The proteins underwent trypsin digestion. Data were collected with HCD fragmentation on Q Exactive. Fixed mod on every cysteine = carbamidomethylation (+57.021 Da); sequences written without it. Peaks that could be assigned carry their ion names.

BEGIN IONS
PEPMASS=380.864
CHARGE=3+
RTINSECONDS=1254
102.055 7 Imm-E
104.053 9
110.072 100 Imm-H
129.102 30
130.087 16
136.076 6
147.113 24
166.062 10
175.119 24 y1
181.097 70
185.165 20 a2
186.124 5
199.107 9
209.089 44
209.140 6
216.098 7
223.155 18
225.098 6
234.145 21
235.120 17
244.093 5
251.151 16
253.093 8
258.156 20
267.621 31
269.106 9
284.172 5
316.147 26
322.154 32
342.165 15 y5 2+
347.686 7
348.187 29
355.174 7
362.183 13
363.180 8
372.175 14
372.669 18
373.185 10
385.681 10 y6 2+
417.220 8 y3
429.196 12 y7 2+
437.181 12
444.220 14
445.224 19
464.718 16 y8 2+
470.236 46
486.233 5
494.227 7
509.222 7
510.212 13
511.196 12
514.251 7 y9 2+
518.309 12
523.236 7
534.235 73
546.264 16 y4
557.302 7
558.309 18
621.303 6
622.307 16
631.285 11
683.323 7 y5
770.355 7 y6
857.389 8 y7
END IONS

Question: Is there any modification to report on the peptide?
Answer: No, nothing to report.

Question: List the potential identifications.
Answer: IVASSHENQR
Match probability: 0.99
Lower-ranked matches: none in contention

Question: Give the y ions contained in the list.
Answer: y1, y3, y4, y5, y6, y7, y8 and y9.

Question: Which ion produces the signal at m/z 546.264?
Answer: m/z 546.264 is y4: the last 4 residues (ENQR), charge 1+.